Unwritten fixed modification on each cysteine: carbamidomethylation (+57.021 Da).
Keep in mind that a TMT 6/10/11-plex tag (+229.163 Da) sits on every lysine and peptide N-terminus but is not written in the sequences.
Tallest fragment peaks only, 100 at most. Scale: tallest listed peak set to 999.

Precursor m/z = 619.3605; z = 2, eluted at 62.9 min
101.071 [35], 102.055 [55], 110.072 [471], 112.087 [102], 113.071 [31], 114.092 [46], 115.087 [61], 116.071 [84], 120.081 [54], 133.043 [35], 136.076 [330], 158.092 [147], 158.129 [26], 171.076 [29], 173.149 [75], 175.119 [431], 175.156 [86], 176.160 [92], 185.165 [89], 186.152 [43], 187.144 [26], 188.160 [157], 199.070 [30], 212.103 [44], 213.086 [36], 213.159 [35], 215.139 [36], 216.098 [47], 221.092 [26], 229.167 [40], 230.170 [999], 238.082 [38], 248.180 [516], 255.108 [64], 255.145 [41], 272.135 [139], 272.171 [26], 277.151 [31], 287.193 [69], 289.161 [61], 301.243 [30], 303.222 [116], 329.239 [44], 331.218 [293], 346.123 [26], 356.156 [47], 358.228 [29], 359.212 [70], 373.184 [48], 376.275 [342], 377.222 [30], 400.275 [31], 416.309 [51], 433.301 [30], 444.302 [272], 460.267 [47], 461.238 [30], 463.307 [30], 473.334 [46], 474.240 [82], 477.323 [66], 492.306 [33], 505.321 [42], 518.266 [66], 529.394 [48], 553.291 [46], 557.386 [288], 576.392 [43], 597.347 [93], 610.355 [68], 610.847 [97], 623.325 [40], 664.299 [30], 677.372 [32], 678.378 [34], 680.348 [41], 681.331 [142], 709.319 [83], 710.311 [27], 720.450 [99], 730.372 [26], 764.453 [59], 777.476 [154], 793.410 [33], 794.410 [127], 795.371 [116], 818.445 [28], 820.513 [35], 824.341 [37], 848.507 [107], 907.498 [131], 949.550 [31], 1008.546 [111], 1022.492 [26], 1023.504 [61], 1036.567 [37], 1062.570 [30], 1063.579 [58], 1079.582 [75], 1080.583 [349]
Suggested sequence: TLIYGATNR (very strong)
Molecular formula: C52[13C]4H93N14[15N]O16
Matched intensity: 46%
Bond coverage: 8 of 8
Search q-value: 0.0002
From protein: Ig lamda chain variable region (A0A6B9SF49)
Organism: Bos taurus
Residues the ladder does not order: none
Fragment annotation:
| m/z | ion |
|---|---|
| 175.119 | y1+ |
| 289.161 | y2+ |
| 518.266 | y5+ |
| 681.331 | y6+ |
| 794.410 | y7+ |
| 907.498 | y8+ |
| 331.218 | b1+ |
| 444.302 | b2+ |
| 557.386 | b3+ |
| 720.450 | b4+ |
| 777.476 | b5+ |
| 848.507 | b6+ |
| 949.550 | b7+ |
| 158.092 | y1-NH3+ |
| 272.135 | y2-NH3+ |
| 373.184 | y3-NH3+ |
| 664.299 | y6-NH3+ |
| 303.222 | a1+ |
| 416.309 | a2+ |
| 529.394 | a3+ |
| 820.513 | a6+ |
| 610.355 | precursor-H2O++ |
| 610.847 | precursor-NH3++ |
| 112.087 | imm R-NH3 |
| 136.076 | imm Y |
| 230.170 | whole tag |

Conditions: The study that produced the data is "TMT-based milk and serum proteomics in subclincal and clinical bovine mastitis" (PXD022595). Sample: Bos taurus. BCA protein assay; 35 µg protein reduced (DTT), alkylated (IAA), acetone-precipitated, trypsin-digested; TMT sixplex labelling with pooled internal standard; DDA LC-MS/MS on Q Exactive. Recorded for this sample: material: serum. The peptides result from digestion with trypsin. Instrument | Q Exactive.